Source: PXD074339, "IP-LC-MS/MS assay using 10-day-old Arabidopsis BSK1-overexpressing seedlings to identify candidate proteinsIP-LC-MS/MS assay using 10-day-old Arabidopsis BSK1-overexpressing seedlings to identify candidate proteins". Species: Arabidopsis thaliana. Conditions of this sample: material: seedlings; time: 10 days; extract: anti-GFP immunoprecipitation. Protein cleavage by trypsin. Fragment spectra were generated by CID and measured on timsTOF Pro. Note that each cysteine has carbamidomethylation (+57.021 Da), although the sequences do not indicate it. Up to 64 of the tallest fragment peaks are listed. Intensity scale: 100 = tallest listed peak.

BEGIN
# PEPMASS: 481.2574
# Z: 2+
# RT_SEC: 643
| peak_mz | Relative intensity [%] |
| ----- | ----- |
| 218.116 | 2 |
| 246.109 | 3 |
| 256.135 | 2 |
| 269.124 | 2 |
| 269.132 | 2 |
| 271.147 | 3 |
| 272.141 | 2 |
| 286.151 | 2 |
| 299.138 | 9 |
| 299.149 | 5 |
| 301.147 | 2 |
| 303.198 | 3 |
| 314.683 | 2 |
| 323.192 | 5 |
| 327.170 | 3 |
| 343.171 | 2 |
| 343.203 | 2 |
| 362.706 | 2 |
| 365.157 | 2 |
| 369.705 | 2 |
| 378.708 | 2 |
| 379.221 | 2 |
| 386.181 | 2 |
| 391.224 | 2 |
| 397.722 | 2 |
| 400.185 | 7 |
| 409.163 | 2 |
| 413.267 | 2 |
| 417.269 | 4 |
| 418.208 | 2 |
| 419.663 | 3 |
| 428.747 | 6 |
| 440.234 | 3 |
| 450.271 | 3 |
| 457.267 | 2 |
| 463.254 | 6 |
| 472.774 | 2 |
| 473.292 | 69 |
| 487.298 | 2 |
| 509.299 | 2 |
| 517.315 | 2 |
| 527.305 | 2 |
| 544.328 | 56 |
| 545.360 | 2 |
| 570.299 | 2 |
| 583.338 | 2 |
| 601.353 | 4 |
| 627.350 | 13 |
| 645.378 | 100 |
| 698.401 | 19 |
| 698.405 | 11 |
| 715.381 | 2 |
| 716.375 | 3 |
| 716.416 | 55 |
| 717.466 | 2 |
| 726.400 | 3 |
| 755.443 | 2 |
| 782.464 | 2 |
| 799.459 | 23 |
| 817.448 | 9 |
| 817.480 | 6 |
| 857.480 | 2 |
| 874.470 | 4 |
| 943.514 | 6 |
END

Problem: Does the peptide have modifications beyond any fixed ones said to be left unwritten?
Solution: No, there is none to report.

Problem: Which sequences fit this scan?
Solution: SGTATAGLQR
ID confidence: firm, 99%

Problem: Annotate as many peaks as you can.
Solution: a3 (218.12); b3 (246.11); y2-NH3 (286.15); b4-H2O (299.14); y6-NH3++ (314.68); y6++ (323.19); internal TAGL (343.20); b5-H2O (400.19); y9-H2O++ (428.75); y4 (473.29); y5-NH3 (527.31); y5 (544.33); y6-H2O (627.35); y6 (645.38); y7-H2O (698.40); y7 (716.42); y8-H2O (799.46); y8 (817.45); y9 (874.47)

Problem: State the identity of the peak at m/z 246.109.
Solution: Peak m/z 246.109 -> b3: the first 3 residues (SGT), charge 1+.

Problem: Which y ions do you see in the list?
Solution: y4, y5, y6, y7, y8 and y9.

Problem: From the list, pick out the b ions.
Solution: b3.

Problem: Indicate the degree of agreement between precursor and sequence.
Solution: We calculate m/z 481.2567, so the error is +1.4 ppm.